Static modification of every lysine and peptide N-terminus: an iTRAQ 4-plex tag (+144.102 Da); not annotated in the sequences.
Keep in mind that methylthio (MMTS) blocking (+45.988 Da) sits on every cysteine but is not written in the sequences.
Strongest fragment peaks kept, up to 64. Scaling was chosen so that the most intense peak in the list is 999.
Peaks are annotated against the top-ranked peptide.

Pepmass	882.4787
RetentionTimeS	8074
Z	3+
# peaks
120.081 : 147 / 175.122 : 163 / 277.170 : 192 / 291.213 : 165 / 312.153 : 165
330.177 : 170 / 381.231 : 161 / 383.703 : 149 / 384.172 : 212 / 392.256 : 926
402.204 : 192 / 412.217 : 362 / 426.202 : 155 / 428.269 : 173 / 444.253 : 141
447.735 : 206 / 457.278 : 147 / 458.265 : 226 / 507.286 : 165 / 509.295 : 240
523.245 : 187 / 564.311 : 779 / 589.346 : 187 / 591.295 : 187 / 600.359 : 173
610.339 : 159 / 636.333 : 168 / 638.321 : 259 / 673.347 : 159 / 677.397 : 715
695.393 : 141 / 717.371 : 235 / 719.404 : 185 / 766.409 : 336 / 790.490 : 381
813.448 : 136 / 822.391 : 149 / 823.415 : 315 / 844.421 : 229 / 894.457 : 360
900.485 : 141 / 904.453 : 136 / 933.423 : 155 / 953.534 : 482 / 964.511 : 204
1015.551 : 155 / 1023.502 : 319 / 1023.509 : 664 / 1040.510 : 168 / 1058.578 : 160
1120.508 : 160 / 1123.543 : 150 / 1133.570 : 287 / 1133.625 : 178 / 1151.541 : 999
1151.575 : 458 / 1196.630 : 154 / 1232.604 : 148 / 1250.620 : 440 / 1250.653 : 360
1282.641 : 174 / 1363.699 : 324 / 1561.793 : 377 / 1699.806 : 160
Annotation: 1151.541 b9; 392.256 y2; 564.311 y4; 677.397 y5; 953.534 y7; 1250.620 b10; 790.490 y6; 1561.793 b13-H2O; 412.217 b6²⁺; 894.457 b7; 766.409 b5; 1363.699 b11; 1023.502 b8; 823.415 b6; 509.295 b3; 717.371 b12-NH3²⁺; 447.735 b7²⁺; 291.213 y1; 507.286 y3; 381.231 b2; 673.347 b11-H2O²⁺; 383.703 b5²⁺; 1232.604 b10-H2O
Top hit: VHQEQGAEQVLSEIYLIGDTK
Est. probability: 0.99
Runners-up: nothing close
Modified residues: only the fixed ones
Error: +7.2 ppm
Matched intensity: 52%
Cleavages seen: 16 of 20

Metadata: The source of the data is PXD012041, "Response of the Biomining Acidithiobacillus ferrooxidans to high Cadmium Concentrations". In terms of species, the sample is from Acidithiobacillus ferrooxidans ATCC 53993. Digestion of the proteins employed trypsin. Measurements were performed with TripleTOF 5600 as the instrument.